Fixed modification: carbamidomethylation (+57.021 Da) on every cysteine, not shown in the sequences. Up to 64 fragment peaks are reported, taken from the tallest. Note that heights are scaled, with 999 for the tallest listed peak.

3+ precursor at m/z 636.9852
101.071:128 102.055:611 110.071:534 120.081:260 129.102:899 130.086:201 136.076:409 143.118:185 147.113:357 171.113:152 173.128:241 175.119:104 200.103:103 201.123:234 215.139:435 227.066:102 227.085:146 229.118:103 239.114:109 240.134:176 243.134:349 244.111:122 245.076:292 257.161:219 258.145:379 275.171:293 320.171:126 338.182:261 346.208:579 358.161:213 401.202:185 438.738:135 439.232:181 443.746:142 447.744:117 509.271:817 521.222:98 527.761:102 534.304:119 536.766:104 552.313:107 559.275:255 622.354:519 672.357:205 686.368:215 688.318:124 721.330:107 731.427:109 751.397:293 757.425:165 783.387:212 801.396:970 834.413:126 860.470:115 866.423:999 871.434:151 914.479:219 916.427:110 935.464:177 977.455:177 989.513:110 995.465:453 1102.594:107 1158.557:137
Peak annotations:
immonium Q: 101.071
immonium E: 102.055
y1-H2O+: 129.102
y1-NH3+: 130.086
immonium Y: 136.076
y1+: 147.113
internal-SI-CO: 173.128
internal-AQ: 200.103
internal-SI: 201.123
a2+: 215.139
internal-ED-H2O: 227.066
internal-ID: 229.118
b2+: 243.134
internal-ED: 245.076
y2-H2O+: 257.161
y2-NH3+: 258.145
y2+: 275.171
y3+: 346.208
internal-DLE: 358.161
b7++: 401.202
y4+: 509.271
internal-DELY: 521.222
y5+: 622.354
b6+: 686.368
y6+: 751.397
b7-H2O+: 783.387
b7+: 801.396
y7+: 866.423
b8+: 914.479
y8-H2O+: 977.455
y8+: 995.465
b10+: 1158.557
Plausible peptides:
- LEKSIDDLEDELYAQK 99%
Modifications: none
Calculated mass: 1907.9364 Da
Precursor error: -1.4 ppm
Share of listed intensity explained: 69%
Cleavages seen: 11 of 15
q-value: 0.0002
Neutral mass: 1907.934 Da

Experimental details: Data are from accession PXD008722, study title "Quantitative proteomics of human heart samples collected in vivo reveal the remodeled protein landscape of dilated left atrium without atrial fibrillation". The sample derives from Homo sapiens. Recorded for this sample: material: right atrium biopsy; clinical group: mitral valve regurgitation; fraction: 6. Cleaved with trypsin. Instrument = Q Exactive; fragmentation = HCD.